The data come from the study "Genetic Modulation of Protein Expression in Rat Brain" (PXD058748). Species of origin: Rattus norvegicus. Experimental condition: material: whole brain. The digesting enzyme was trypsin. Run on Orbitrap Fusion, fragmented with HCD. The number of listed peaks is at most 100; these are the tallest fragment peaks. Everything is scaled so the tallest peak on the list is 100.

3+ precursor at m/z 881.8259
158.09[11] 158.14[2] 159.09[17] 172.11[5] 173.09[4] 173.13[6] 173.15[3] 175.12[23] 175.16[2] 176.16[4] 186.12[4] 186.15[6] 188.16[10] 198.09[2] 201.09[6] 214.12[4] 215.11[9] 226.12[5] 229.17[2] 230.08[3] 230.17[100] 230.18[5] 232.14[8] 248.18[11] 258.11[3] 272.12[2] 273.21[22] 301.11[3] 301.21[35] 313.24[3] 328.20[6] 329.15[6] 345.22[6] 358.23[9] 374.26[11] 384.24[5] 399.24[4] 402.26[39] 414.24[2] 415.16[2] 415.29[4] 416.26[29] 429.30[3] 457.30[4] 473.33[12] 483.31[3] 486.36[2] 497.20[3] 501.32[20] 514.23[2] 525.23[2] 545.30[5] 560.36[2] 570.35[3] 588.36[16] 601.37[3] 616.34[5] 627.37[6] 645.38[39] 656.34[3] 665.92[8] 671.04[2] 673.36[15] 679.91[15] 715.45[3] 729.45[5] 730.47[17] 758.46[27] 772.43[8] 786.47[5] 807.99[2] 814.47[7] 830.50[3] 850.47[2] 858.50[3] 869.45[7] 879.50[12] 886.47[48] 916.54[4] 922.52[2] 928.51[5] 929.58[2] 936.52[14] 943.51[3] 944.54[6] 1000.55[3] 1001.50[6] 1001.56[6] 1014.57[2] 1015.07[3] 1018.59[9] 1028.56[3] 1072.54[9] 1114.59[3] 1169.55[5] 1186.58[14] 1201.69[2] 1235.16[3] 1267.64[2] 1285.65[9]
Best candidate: (tmt)-ATVSGLWGK(tmt)VNADNVGAEALGR
Confidence: confident, 99%
Modifications: a TMT 6/10/11-plex tag on the N-terminus and a TMT 6/10/11-plex tag on K9 | Precursor mass error: +0.5 ppm | Matched intensity: 83% | Bonds covered: 21 of 21 | From protein: Hemoglobin subunit beta-2 (P11517) | Order taken from the database: none
Annotation:
ion	m/z
y1-NH3	158.09
imm. W	159.09
internal-AE-CO	173.09
y1	175.12
internal-VN-CO	186.12
internal-AE	201.09
internal-VN	214.12
y2-NH3	215.11
internal-DN	230.08
whole tag	230.17
y2	232.14
internal-GAE	258.11
internal-AEA	272.12
a1	273.21
internal-NAD	301.11
b1	301.21
y3-NH3	328.20
internal-DNV	329.15
y3	345.22
a2	374.26
b2-H2O	384.24
y4-NH3	399.24
b2	402.26
internal-NADN	415.16
internal-GK(tmt)	415.29
y4	416.26
a3	473.33
b3-H2O	483.31
b3	501.32
y5	545.30
a4	560.36
b4-H2O	570.35
b4	588.36
internal-WGK(tmt)	601.37
y6	616.34
b5-H2O	627.37
b5	645.38
y7-NH3	656.34
y7	673.36
b9^2	679.91
b10^2	729.45
a6	730.47
b6	758.46
y8	772.43
b11^2	786.47
y15^2	850.47
y9-NH3	869.45
b13^2	879.50
y9	886.47
a7	916.54
b14^2	936.52
y16^2	943.51
b7	944.54
y10	1001.50
b8	1001.56
b16^2	1014.57
b16^2 13C	1015.07
y18^2	1028.56
y11	1072.54
y12-NH3	1169.55
y12	1186.58
y13-H2O	1267.64
y13	1285.65